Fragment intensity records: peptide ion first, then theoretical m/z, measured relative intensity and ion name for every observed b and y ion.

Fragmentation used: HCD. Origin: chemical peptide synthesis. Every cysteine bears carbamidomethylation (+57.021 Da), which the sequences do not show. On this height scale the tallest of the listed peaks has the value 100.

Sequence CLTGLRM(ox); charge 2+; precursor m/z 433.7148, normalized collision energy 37
166.053	9	y1
274.122	29	b2
322.154	15	y2
351.192	7	b6++
375.170	16	b3
435.238	17	y3
492.260	60	y4
593.308	100	y5
706.392	5	y6

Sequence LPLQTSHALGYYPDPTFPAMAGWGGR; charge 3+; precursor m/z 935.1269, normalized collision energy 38
175.119	24	y1
211.144	28	b2
289.162	6	y3
389.216	14	b7++
424.735	14	b8++
451.719	7	y9++
475.241	6	y4
481.277	5	b9++
509.788	13	b10++
525.253	7	y10++
532.263	15	y5
603.300	21	y6
640.366	4	b6
730.343	6	y14++
734.340	17	y7
777.425	12	b7
805.377	16	y8
848.462	18	b8
902.430	100	y9
961.547	8	b9
1018.568	17	b10
1049.499	18	y10
1150.546	10	y11
1181.631	9	b11
1247.599	45	y12
1344.695	8	b12

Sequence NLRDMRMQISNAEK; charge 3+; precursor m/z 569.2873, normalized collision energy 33
147.113	58	y1
228.134	4	b2
276.155	11	y2
347.193	5	y3
384.235	3	b3
393.706	5	b6++
459.226	3	b7++
461.235	2	y4
499.262	70	b4
523.255	13	b8++
548.267	8	y5
579.797	8	b9++
604.300	61	y10++
623.313	12	b10++
661.352	6	y6
661.813	4	y11++
680.335	78	b11++
715.853	61	b12++
780.375	100	b13++
920.451	4	y8

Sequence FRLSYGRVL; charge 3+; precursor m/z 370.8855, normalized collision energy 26
132.102	19	y1
252.650	5	b4++
304.177	23	b2
304.182	23	y5++
417.261	11	b3
440.743	12	b7++
444.293	100	y4
482.290	19	y8++
504.293	47	b4
607.356	33	y5
694.388	6	y6

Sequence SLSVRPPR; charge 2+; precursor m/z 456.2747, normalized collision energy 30
175.119	46	y1
201.123	68	b2
263.166	7	y4++
272.166	7	b5++
272.172	7	y2
288.155	24	b3
312.701	14	y5++
356.217	28	y6++
369.219	100	b7++
369.224	100	y3
412.759	9	y7++
525.326	8	y4
543.325	50	b5
624.394	7	y5
640.378	3	b6
711.426	25	y6
737.430	6	b7

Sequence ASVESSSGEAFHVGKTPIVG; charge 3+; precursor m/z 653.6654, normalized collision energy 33
159.076	73	b2
175.108	65	y2
258.145	29	b3
385.245	100	y4
387.187	21	b4
454.272	19	y9++
486.292	17	y5
563.324	22	y11++
656.356	36	y13++
671.409	51	y7
699.872	45	y14++
743.388	45	y15++
770.477	28	y8
786.904	78	y16++
851.426	64	y17++
907.536	48	y9
1054.604	19	y10
1398.738	14	y14

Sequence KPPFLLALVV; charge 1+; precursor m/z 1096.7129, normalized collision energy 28
226.155	5	b2
470.276	5	b4
583.360	13	b5
696.444	27	b6
767.481	31	b7
880.565	73	b8
968.618	26	y9
979.634	100	b9

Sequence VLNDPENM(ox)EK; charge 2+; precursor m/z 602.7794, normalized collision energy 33
147.113	2	y1
213.160	32	b2
276.155	2	y2
327.203	6	b3
382.168	17	y6++
423.191	8	y3
439.682	2	y7++
442.230	5	b4
537.234	13	y4
666.276	7	y5
763.329	100	y6
878.356	19	y7
929.403	7	b8
992.399	43	y8
1105.483	5	y9

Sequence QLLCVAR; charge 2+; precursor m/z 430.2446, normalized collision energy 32
175.119	22	y1
242.150	5	b2
246.156	22	y2
253.131	5	y4++
309.673	4	y5++
345.224	32	y3
355.234	3	b3
505.255	88	y4
618.339	100	y5
685.370	1	b6
731.423	13	y6